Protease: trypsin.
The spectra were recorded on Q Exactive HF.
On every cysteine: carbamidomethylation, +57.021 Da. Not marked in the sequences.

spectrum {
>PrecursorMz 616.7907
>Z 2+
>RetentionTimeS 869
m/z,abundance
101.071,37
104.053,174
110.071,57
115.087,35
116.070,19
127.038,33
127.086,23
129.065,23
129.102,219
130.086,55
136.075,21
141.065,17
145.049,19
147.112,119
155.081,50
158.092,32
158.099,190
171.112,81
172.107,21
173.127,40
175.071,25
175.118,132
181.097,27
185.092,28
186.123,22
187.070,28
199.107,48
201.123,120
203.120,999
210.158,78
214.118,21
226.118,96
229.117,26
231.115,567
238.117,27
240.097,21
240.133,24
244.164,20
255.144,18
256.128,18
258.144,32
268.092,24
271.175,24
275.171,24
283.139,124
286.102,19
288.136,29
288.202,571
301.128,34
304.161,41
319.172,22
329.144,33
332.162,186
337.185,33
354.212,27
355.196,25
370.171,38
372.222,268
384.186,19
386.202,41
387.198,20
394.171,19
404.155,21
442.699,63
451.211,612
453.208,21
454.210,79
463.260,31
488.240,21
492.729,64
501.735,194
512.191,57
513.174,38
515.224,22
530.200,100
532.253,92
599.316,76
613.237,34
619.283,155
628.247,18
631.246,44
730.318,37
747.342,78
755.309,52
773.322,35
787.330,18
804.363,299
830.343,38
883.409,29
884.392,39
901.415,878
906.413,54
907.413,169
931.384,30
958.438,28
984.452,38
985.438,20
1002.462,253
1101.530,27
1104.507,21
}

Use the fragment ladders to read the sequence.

Precursor record: m/z 616.7907 | charge 2+ | neutral mass 1231.567 Da.

We read the y series from the C-terminus, starting from water plus a proton (19.018):
y1 147.112: +128.094 = K
y2 275.171: +128.059 = Q
y3 372.222: +97.051 = P
y4 532.253: +160.031 = C(+57.02)
y5 619.283: +87.030 = S
y6 747.342: +128.059 = Q
y7 804.363: +57.021 = G
y8 901.415: +97.052 = P
y9 1002.462: +101.047 = T
y10 1101.530: +99.068 = V
Final y -> MH+: 131.04 = M

b ladder (N-terminus first), start = proton (1.007):
b2 231.115: +230.108 = possibly E + T, or M + V (order not shown)
b3 332.162: +101.047 = T

matched_peptide = MVTPGQSCPQK; calculated_mass = 1231.569 Da.

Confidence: 0.99
Annotation: 101.071: imm. Q, 104.053: imm. M, 127.086: internal PG-CO, 129.102: y1-H2O, 130.086: y1-NH3, 147.112: y1, 155.081: internal PG, 171.112: internal TP-CO, 173.127: internal VT-CO, 181.097: internal TP-H2O, 199.107: internal TP, 201.123: internal VT, 203.120: a2, 226.118: internal PQ, 231.115: b2, 238.117: internal TPG-H2O, 256.128: internal TPG, 258.144: y2-NH3, 275.171: y2, 283.139: internal PGQ, 332.162: b3, 354.212: y3-H2O, 355.196: y3-NH3, 370.171: internal PGQS, 372.222: y3, 384.186: internal TPGQ, 394.171: y7-NH3++, 442.699: y8-NH3++, 451.211: y8++, 492.729: y9-H2O++, 501.735: y9++, 515.224: y4-NH3, 530.200: internal PGQSC, 532.253: y4, 619.283: y5, 730.318: y6-NH3, 747.342: y6, 787.330: y7-NH3, 804.363: y7, 883.409: y8-H2O, 884.392: y8-NH3, 901.415: y8, 984.452: y9-H2O, 985.438: y9-NH3, 1002.462: y9, 1101.530: y10